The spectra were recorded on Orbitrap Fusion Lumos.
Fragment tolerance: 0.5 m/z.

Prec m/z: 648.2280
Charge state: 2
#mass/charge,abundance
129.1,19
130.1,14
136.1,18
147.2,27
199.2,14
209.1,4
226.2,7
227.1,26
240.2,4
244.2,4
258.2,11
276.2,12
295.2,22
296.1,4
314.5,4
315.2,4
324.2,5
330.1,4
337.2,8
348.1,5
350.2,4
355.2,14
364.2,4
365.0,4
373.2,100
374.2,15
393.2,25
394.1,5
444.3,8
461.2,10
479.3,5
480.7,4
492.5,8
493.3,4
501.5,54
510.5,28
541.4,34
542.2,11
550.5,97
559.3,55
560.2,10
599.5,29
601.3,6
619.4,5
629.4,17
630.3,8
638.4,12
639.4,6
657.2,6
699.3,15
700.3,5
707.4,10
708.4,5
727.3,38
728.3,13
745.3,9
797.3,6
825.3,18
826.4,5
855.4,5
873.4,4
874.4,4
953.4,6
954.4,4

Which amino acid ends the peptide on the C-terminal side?
The residue is lysine (K).

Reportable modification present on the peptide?
Yes, the following: phosphorylation on S1, phosphorylation on S3 and phosphorylation on S5.

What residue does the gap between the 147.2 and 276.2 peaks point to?
gap=129.0; residue=glutamate (E); residue mass=129.0

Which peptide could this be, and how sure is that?
S[Phospho]RS[Phospho]PS[Phospho]PAPEK (high)

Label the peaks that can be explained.
y3	373.2
y5	541.4
prec-H3PO4^2+	599.5
y1	147.2
b3-H3PO4	393.2
y1-H2O	129.1
b7-H3PO4	825.3
y3 13C	374.2
y2	276.2
y5 13C	542.2
y2-H2O	258.2
y7-H3PO4	707.4
y4	444.3
b2-H3PO4	226.2
b5-H3PO4	657.2
b7-H3PO4 13C	826.4
b2	324.2
b3-H3PO4 13C	394.1

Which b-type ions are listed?
b2.